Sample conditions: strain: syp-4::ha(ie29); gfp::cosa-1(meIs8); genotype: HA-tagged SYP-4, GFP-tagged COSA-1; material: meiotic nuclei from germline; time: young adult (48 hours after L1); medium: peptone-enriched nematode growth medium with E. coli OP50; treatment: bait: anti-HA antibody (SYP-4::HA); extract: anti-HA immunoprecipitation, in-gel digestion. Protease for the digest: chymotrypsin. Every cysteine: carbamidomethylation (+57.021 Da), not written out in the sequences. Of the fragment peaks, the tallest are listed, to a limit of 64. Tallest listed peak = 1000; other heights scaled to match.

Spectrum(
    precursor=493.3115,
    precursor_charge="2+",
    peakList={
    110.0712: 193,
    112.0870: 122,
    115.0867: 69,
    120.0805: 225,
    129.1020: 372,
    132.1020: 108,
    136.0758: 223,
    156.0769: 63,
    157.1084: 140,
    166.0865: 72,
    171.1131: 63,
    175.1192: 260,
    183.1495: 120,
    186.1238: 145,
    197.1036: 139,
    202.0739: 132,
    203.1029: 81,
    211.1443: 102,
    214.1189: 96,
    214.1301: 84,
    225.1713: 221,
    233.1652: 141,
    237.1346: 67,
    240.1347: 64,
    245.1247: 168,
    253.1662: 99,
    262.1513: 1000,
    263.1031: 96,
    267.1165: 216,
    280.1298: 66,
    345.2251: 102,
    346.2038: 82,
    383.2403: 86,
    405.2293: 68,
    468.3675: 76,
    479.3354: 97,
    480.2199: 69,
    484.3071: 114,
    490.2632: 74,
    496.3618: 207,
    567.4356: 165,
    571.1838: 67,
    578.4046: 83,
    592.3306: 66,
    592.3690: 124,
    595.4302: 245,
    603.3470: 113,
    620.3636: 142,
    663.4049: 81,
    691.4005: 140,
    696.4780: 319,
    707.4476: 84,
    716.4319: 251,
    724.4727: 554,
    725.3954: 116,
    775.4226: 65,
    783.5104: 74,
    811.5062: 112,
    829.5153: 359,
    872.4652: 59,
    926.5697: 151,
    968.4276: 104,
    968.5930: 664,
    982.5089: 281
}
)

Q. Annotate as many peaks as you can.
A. 175.1192: y1; 262.1513: y2; 490.2632: y4; 603.3470: y5; 716.4319: y6; 829.5153: y7; 496.3618: b4; 595.4302: b5; 724.4727: b6; 811.5062: b7; 157.1084: y1-H2O; 245.1247: y2-NH3; 253.1662: b2-NH3; 479.3354: b4-NH3; 578.4046: b5-NH3; 707.4476: b6-NH3; 468.3675: a4; 567.4356: a5; 696.4780: a6; 783.5104: a7; 484.3071: p-H2O^2; 112.0870: immonium R-NH3

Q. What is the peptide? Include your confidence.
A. RLILVESR [0.99]

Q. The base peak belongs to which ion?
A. mz=262.1513; ion=y2; description=the last 2 residues (SR), charge 1+

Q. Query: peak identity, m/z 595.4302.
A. The peak at m/z 595.4302 is the ion b5, which here means the first 5 residues (RLILV), charge 1+.